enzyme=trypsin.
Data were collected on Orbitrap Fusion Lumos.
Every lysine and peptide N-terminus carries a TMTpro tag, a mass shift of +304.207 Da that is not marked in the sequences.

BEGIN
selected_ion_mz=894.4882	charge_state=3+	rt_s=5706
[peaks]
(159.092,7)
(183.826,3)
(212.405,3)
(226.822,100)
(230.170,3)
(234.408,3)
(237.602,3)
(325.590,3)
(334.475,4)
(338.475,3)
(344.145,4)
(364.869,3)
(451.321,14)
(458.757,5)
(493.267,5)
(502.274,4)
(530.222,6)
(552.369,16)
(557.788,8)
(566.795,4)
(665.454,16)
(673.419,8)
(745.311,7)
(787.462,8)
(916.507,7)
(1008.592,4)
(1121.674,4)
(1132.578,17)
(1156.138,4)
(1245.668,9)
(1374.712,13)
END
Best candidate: TGPLNESELEWLDDILTK
Reliability: firm
Calculated mass: 2680.4457 Da
Precursor error: -1.1 ppm
Explained intensity: 44%
Order not fixed by the main ion series: T1-L4, S7-E8, D13-I15
Fragment ions: [(159.092, "imm. W"), (344.145, "internal-LDD"), (451.321, "y1"), (530.222, "internal-WLDD"), (552.369, "y2"), (665.454, "y3"), (673.419, "b4"), (787.462, "b5"), (916.507, "b6"), (1008.592, "y6"), (1121.674, "y7"), (1132.578, "b8"), (1245.668, "b9"), (1374.712, "b10")]